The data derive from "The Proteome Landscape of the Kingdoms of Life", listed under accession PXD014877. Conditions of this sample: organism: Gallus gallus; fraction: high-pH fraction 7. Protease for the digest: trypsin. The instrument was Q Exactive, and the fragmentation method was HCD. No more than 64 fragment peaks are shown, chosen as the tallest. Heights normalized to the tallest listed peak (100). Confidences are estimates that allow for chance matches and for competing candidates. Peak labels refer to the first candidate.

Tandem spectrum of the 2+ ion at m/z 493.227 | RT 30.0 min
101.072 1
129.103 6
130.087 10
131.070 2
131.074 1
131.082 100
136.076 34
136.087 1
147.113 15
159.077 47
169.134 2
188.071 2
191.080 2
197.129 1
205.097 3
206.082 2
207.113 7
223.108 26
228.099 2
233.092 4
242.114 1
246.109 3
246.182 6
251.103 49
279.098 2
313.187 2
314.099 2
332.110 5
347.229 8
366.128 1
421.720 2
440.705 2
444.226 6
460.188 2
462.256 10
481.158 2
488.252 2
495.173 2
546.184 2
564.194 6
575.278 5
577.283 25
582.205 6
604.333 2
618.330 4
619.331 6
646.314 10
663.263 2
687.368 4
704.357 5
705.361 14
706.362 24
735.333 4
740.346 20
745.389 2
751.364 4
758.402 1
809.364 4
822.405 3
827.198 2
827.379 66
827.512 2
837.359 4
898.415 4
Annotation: {"y1+ +K": 147.11, "y2+ +V": 246.18, "y3+ +T": 347.23, "y4+ +D": 462.26, "y5+ +D": 577.28, "y6+ +Y": 740.35, "y7+ +S": 827.38, "y8+ +A": 898.42, "b2+ +SA": 159.08, "b3+ +S": 246.11, "y1-H2O+": 129.10, "y1-NH3+": 130.09, "y7-H2O+": 809.36, "y8-H2O++": 440.71, "b3-H2O+": 228.10, "a2+": 131.08, "internal SY-CO": 223.11, "internal SY-H2O": 233.09, "internal SY": 251.10, "internal YD": 279.10, "internal DDT-H2O": 314.10, "internal DDT": 332.11, "internal SYD": 366.13, "internal SYDD": 481.16, "internal YDDT": 495.17, "imm. Y": 136.08}
Peptide matches: {"SASYDDTVK": 0.99}
Formula: C41H64N10O18 | Calculated mass: 984.4400 Da | Explained intensity: 75% | Bond coverage: 8 of 8 | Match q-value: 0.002 | Cleavage: one end was not made by the enzyme